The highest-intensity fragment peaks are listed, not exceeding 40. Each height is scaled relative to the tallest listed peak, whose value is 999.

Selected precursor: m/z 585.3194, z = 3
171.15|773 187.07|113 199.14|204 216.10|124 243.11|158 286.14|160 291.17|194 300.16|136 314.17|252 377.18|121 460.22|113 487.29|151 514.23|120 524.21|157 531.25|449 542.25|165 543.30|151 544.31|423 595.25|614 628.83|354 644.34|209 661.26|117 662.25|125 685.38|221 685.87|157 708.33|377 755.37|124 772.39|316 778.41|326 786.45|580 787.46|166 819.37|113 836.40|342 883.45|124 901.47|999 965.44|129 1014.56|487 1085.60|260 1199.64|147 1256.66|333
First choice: VVDALGNAIDGK(+57.02)GPVGSK [fair, 70%]
Observed mass: 1752.936 Da
Identified fragments: 901.47 y9 | 171.15 a2 | 786.45 y8 | 1014.56 y10 | 544.31 y6 | 628.83 y13^2+ | 1256.66 y13 | 778.41 y16^2+ | 1085.60 y11 | 314.17 b3 | 685.38 y14^2+ | 199.14 b2 | 291.17 y3 | 286.14 int(VDA) | 243.11 int(GNA) | 543.30 y11^2+ | 487.29 y5 | 1199.64 y12 | 300.16 int(DAL) | 187.07 int(DA)

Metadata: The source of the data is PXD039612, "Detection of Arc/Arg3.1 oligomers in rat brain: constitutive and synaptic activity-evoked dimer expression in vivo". The sample was obtained from Rattus norvegicus. The peptides come from proteins digested with trypsin. Mass spectrometer Orbitrap Exploris 480, fragmentation HCD.